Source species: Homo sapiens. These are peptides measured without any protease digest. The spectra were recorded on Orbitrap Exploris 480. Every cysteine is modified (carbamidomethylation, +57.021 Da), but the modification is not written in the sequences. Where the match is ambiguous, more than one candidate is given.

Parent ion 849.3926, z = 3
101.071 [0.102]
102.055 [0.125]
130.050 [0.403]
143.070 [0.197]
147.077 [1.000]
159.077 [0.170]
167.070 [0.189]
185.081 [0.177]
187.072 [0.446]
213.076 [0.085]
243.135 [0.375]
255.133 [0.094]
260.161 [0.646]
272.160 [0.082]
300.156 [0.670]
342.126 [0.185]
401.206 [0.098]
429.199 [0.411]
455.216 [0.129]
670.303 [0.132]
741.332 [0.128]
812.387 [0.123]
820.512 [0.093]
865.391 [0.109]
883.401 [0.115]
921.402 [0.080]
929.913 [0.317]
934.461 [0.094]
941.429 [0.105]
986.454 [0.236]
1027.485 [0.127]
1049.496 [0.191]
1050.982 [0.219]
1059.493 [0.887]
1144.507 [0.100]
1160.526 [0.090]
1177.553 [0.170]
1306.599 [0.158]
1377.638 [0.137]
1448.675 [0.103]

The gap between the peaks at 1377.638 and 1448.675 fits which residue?
With a residue mass of 71.037, alanine (A) matches the gap of 71.037.

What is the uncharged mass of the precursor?
Neutral mass: 2545.156 Da; formula: (m/z − 1.00728) × 3.

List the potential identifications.
DALEPEDLSQAAEQDEM[Oxidation]RLELQ
How sure: almost certain, 99%
Other possibilities: none close

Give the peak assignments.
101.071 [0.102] [immonium Q]
102.055 [0.125] [immonium E]
130.050 [0.403] [y1-NH3]
143.070 [0.197] [?]
147.077 [1.000] [y1]
159.077 [0.170] [a2]
167.070 [0.189] [?]
185.081 [0.177] [?]
187.072 [0.446] [b2]
213.076 [0.085] [?]
243.135 [0.375] [y2-NH3]
255.133 [0.094] [?]
260.161 [0.646] [y2]
272.160 [0.082] [a3]
300.156 [0.670] [b3]
342.126 [0.185] [?]
401.206 [0.098] [a4]
429.199 [0.411] [b4]
455.216 [0.129] [internal-PEDL]
670.303 [0.132] [internal-PEDLSQ]
741.332 [0.128] [?]
812.387 [0.123] [?]
820.512 [0.093] [?]
865.391 [0.109] [b8-H2O]
883.401 [0.115] [b8]
921.402 [0.080] [?]
929.913 [0.317] [?]
934.461 [0.094] [y7]
941.429 [0.105] [?]
986.454 [0.236] [?]
1027.485 [0.127] [y18-CH4SO++]
1049.496 [0.191] [y8]
1050.982 [0.219] [y18-NH3++]
1059.493 [0.887] [y18++]
1144.507 [0.100] [?]
1160.526 [0.090] [y9-NH3]
1177.553 [0.170] [y9]
1306.599 [0.158] [y10]
1377.638 [0.137] [y11]
1448.675 [0.103] [y12]